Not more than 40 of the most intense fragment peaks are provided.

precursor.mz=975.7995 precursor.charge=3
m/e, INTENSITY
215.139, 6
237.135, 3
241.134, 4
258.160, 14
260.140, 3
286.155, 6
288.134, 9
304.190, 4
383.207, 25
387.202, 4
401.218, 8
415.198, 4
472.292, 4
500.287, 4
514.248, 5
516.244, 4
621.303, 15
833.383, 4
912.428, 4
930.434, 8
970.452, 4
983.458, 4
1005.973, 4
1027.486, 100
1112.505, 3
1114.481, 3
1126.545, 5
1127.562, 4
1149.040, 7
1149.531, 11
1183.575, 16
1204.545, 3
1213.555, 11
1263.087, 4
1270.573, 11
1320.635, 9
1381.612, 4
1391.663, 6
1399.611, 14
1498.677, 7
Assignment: ITWVEGTEASLSC[Carboxymethyl]VAHGVPPPDVSC[Carboxymethyl]VR (very likely)
Chemical formula: C126H197N33O43S2 | Monoisotopic mass: 2924.3684 Da | Error: +2.8 ppm | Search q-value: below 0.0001 | Source protein: Intercellular adhesion molecule 5 (ICAM5, F7ID92) | Observed mass: 2924.377 Da | Residues the ladder does not order: I1-T2, G6-V14, P21-D22, V23-R27
Labelled peaks: y5 at 621.303 | y7 at 833.383 | y8 at 930.434 | y9 at 1027.486 | y9^2 at 514.248 | y10 at 1126.545 | y11 at 1183.575 | y12 at 1320.635 | y13 at 1391.663 | y22^2 at 1149.040 | y23^2 at 1213.555 | y24^2 at 1263.087 | b2 at 215.139 | b3 at 401.218 | b4 at 500.287 | y8-18 at 912.428 | y23-18^2 at 1204.545 | b3-18 at 383.207 | a4 at 472.292 | internal-WV-28 at 258.160 | internal-TW-28 at 260.140 | internal-WV at 286.155 | internal-TW at 288.134 | internal-TWV at 387.202 | internal-WVE at 415.198 | internal-TWVE at 516.244

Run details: The study covers Callithrix jacchus and Mus musculus. The sample: health: normal; time: adult; extract: postsynaptic density fraction. Cleavage enzyme: trypsin. Acquisition: HCD on Q Exactive HF-X.